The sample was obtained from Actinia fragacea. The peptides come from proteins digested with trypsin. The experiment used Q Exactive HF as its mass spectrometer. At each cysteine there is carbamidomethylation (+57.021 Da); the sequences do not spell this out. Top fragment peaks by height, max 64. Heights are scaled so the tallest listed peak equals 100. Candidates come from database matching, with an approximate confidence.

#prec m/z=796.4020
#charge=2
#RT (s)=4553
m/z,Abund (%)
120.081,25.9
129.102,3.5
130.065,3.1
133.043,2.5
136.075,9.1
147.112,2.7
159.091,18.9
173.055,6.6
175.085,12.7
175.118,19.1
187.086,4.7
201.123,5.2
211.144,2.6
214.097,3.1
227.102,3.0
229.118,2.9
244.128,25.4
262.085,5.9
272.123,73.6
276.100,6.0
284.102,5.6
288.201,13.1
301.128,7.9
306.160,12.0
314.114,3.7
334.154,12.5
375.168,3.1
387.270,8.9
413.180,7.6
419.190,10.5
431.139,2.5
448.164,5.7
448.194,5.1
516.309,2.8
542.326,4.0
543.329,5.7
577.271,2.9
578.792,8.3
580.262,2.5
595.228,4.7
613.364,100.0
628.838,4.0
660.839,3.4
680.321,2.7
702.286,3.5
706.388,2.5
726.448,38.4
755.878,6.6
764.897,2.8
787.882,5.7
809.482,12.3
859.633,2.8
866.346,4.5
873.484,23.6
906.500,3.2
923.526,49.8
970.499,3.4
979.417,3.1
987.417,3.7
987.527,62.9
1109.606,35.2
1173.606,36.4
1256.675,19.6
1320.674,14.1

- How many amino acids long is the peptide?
  Number of residues: 13.

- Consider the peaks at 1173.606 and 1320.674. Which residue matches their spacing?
  Between the peaks lies a gap of 147.068, matching phenylalanine (F), for which the residue mass is 147.068.

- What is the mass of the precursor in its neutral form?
  By the relation M = (m/z − 1.00728) × 2, M is 1590.789 Da.

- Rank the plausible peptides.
  DGVFWNM[Oxidation]LPEVLR (high)

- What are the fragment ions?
  - 120.081: F immonium
- 159.091: W immonium
- 173.055: b2
- 175.118: y1
- 201.123: internal-EV-CO
- 211.144: internal-LP
- 227.102: internal-PE
- 229.118: internal-EV
- 244.128: a3
- 262.085: internal-NM[Oxidation]
- 272.123: b3
- 288.201: y2
- 301.128: internal-WN
- 306.160: internal-FW-CO
- 334.154: internal-FW
- 375.168: internal-NM[Oxidation]L
- 387.270: y3
- 419.190: b4
- 448.164: internal-WNM[Oxidation]
- 448.194: internal-FWN
- 516.309: y4
- 578.792: y9-NH3^2
- 595.228: internal-FWNM[Oxidation]
- 613.364: y5
- 628.838: y10-CH4SO^2
- 660.839: y10^2
- 702.286: b6-NH3
- 726.448: y6
- 787.882: precursor-NH3^2
- 809.482: y7-CH4SO
- 866.346: b7
- 873.484: y7
- 923.526: y8-CH4SO
- 970.499: y8-NH3
- 987.527: y8
- 1109.606: y9-CH4SO
- 1173.606: y9
- 1256.675: y10-CH4SO
- 1320.674: y10

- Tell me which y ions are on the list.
  y1, y2, y3, y4, y5, y6, y7, y8, y9 and y10.

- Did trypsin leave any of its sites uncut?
  Missed cleavages: none.

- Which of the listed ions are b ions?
  b2, b3, b4 and b7.